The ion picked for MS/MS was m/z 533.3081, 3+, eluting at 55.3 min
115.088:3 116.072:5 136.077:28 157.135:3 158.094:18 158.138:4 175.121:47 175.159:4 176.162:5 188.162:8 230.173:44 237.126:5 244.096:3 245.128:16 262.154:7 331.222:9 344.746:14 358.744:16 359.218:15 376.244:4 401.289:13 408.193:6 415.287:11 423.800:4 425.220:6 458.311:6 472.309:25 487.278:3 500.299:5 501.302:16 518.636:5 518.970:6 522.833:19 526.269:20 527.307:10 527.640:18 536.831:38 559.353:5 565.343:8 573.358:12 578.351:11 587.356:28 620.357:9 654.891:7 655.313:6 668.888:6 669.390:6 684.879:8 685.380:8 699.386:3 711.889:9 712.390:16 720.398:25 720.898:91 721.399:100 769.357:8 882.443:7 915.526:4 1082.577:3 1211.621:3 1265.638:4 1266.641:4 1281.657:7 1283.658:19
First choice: (+229.16)-EK(+229.16)LNETYSR [confident]
Modified residues: a TMT 6/10/11-plex tag on the N-terminus and a TMT 6/10/11-plex tag on K2 | Mass error: +9.2 ppm | Backbone bonds with an ion: 8 of 8 | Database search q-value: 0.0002 | Organism: Desulfitobacterium hafniense | Measured neutral mass: 1596.902 Da | Residues whose order the peaks leave open: none
Assigned peaks:
  136.077 Y immonium
  158.094 y1-NH3
  175.121 y1
  230.173 intact tag
  244.096 internal-NE
  245.128 y2-NH3
  262.154 y2
  331.222 a1
  358.744 b2 2+
  359.218 b1
  408.193 y3-NH3
  415.287 b3 2+
  425.220 y3
  472.309 b4 2+
  526.269 y4
  527.307 precursor-H2O 3+
  527.640 precursor-NH3 3+
  536.831 b5 2+
  578.351 b6-H2O 2+
  587.356 b6 2+
  620.357 y8 2+
  655.313 y5
  668.888 b7 2+
  669.390 b7 2+ M+1
  769.357 y6
  882.443 y7

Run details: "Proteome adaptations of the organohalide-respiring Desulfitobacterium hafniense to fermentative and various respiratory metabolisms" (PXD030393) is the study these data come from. The sample analysed here came from Desulfitobacterium hafniense DCB-2. Protein digestion was performed with trypsin. Mass spectrometer Orbitrap Fusion Lumos, fragmentation HCD.